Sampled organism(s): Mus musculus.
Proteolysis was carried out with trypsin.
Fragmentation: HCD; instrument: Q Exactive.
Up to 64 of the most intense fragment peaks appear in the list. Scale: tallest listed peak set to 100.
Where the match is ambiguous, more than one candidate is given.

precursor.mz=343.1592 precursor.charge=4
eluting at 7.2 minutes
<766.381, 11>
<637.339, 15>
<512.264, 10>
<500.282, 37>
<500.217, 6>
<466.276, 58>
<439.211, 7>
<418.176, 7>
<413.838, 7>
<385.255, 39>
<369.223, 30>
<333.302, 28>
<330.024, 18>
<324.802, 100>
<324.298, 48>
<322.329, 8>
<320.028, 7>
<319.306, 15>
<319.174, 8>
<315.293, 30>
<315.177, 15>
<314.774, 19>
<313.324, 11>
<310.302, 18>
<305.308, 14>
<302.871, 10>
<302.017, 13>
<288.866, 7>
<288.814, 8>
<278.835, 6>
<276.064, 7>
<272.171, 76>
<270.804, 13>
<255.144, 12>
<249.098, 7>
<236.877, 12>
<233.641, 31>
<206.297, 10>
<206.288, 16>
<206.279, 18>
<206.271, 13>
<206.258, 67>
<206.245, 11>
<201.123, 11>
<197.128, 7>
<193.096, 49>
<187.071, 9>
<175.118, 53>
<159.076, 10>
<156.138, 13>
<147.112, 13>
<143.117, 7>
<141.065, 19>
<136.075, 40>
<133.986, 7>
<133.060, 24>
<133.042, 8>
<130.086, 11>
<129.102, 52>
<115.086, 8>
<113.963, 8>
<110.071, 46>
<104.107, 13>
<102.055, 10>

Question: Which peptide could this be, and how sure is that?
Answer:
1. ADC[+57.0215]KEEHDIPR (high)

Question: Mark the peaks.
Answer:
102.06	immonium E
110.07	immonium H
133.04	immonium C(cam)
159.08	a(2)
175.12	y(1)
187.07	b(2)
255.14	y(2)-NH3
272.17	y(2)
319.17	y(5)²⁺
385.26	y(3)
418.18	int. C[+57.0215]KE
439.21	y(7)-H2O²⁺
500.28	y(4)
512.26	y(8)²⁺
637.34	y(5)
766.38	y(6)

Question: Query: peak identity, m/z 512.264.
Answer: m/z 512.264 is due to y(8)²⁺, that is, the last 8 residues (KEEHDIPR), charge 2+.